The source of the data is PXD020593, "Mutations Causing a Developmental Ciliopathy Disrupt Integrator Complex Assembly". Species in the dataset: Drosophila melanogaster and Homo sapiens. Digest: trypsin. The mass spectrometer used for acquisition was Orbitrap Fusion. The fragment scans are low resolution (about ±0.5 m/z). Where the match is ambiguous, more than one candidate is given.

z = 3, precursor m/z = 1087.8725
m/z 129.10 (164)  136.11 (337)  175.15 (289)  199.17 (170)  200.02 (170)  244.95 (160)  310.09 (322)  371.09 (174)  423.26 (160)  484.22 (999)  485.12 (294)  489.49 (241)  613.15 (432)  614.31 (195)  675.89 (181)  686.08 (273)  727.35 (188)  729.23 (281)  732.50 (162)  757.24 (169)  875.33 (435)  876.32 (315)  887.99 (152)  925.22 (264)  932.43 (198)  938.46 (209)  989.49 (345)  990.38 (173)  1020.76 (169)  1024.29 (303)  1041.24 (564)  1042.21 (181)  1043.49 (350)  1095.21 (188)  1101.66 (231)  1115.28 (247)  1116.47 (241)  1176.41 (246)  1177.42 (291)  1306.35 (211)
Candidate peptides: {"DEPTENAGQVPVLIYMAQESTLFDEPVLR": 0.90}
PTMs: none
Backbone bonds with an ion: 11 of 28
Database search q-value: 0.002
Assignments: Imm-Y (136.11), y1 (175.15), b2 (244.95), y4 (484.22), y4 M+1 (485.12), y5 (613.15), y5 M+1 (614.31), b13^2+ (675.89), b6 (686.08), a7 (729.23), b14^2+ (732.50), b7 (757.24), y7 (875.33), y7 M+1 (876.32), b9-NH3 (925.22), b10-NH3 (1024.29), b10 (1041.24), b10 M+1 (1042.21), b19^2+ (1043.49), y10 (1176.41)